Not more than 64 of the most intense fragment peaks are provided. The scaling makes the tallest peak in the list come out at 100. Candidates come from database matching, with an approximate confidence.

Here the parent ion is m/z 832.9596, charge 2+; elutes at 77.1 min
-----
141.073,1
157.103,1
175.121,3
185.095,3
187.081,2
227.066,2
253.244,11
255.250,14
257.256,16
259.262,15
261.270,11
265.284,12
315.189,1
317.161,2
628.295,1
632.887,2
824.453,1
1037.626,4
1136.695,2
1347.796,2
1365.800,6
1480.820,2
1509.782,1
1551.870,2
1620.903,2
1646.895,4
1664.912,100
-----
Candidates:
- [Acetyl]-AADTQVSETLK[TMTpro]R (0.90)
Mods: acetylation on the N-terminus and a TMTpro tag on K11; Calculated monoisotopic mass: 1663.9066 Da; Precursor mass error: -1.1 ppm; Share of listed intensity explained: 57%; Bond coverage: 7 of 11; Protein: Stalled ribosome sensor GCN1 (Gcn1, A0A8C2LJ24); Measured neutral mass: 1663.905 Da; Order not fixed by the main ion series: S7-K11
Matched peaks:
mz,ion
175.121,y1
185.095,b2
628.295,b6
632.887,y8^2
824.453,precursor-17^2
1037.626,y6
1136.695,y7
1347.796,y9-18
1365.800,y9
1480.820,y10
1551.870,y11
1664.912,precursor

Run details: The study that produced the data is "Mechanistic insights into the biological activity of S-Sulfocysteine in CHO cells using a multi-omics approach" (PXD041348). The sample is from Cricetulus griseus. Conditions of this sample: run type: fraction series; strain: CHO-K1 GS; material: cells; extract: tryptic peptides, high pH reversed-phase fraction; fraction: fraction 1. Digestion: trypsin. Spectra were acquired on timsTOF Pro.